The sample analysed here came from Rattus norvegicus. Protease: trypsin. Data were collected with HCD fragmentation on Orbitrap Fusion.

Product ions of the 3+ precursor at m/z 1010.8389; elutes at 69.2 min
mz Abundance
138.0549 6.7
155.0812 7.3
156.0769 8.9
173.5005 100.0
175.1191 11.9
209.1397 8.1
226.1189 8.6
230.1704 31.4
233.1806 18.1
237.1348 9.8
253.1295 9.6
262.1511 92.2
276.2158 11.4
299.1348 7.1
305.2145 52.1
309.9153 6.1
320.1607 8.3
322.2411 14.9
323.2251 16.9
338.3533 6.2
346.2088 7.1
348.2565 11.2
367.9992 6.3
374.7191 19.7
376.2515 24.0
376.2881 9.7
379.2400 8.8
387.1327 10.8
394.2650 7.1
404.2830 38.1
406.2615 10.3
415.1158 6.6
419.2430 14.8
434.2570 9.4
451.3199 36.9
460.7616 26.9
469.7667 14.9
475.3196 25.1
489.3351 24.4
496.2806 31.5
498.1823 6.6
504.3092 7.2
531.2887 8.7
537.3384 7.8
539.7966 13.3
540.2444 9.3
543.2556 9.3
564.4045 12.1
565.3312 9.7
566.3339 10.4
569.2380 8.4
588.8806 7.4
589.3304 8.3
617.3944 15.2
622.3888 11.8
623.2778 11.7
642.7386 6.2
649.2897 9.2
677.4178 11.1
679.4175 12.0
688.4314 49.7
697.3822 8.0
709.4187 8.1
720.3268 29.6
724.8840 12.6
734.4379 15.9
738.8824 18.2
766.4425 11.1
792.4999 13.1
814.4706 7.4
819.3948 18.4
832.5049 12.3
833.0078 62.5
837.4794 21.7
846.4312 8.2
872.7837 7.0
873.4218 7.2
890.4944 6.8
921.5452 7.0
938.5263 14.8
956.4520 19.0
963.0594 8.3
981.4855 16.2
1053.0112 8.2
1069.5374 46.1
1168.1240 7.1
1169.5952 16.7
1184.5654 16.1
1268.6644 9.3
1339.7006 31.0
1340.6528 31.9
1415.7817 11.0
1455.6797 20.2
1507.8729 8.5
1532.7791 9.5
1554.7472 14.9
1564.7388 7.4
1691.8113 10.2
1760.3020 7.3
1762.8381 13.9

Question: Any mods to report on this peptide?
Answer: Yes, namely a TMTpro tag on the N-terminus and carbamidomethylation on C9.

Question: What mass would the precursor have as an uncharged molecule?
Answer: A neutral mass of 3029.495 Da follows from (m/z − 1.00728) × 3.

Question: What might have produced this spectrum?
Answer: [TMTpro]-VAFSGATAC[Carbamidomethyl]VAHVDGVDLHVANTGDSR (99%)

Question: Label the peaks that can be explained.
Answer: 175.12 is y1; 262.15 is y2; 305.21 is intact tag; 376.29 is a1; 404.28 is b1; 475.32 is b2; 622.39 is b3; 649.29 is y6; 709.42 is b4; 720.33 is y7; 738.88 is b12^2; 766.44 is b5; 819.39 is y8; 837.48 is b6; 873.42 is y17-17^2; 938.53 is b7; 956.45 is y9; 981.49 is b17^2; 1069.54 is y10; 1169.60 is b9; 1184.57 is y11; 1268.66 is b10; 1339.70 is b11; 1340.65 is y13; 1455.68 is y14; 1554.75 is y15; 1691.81 is y16; 1762.84 is y17

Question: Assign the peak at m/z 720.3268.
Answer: The peak at m/z 720.3268 belongs to y7, i.e. the last 7 residues (ANTGDSR), charge 1+.

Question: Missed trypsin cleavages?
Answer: There are none.